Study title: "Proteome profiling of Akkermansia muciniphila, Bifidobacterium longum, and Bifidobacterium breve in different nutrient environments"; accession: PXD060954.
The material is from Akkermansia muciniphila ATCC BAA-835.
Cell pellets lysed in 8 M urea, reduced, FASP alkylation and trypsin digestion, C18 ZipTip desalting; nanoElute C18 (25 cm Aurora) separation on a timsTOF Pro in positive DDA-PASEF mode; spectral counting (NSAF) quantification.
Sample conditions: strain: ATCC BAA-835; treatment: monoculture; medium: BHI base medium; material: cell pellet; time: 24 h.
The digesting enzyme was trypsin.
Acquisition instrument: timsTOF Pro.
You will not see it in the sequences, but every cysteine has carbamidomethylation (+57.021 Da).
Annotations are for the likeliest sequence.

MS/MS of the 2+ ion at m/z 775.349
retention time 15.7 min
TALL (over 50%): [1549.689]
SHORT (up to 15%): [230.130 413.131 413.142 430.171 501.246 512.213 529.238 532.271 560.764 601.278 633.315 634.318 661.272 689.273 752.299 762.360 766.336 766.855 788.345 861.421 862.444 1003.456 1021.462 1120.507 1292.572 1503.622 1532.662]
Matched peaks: 532.271 is y4+, 633.315 is y5+, 762.360 is y6+, 861.421 is y7+, 1021.462 is y8+, 560.764 is y9++, 1292.572 is y11+, 430.171 is b4+, 529.238 is b5+, 689.273 is b6+, 788.345 is b7+, 1003.456 is y8-H2O+, 230.130 is a2+, 501.246 is a5+, 661.272 is a6+, 766.336 is precursor-H2O++, 1549.689 is precursor+
Suggested sequence: WAGDVCVETDEIR, secure, 99%
Modifications: only the fixed ones
Chemical formula: C65H100N18O24S
Calculated monoisotopic mass: 1548.6879 Da
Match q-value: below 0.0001
Species: Akkermansia muciniphila
Observed mass: 1548.683 Da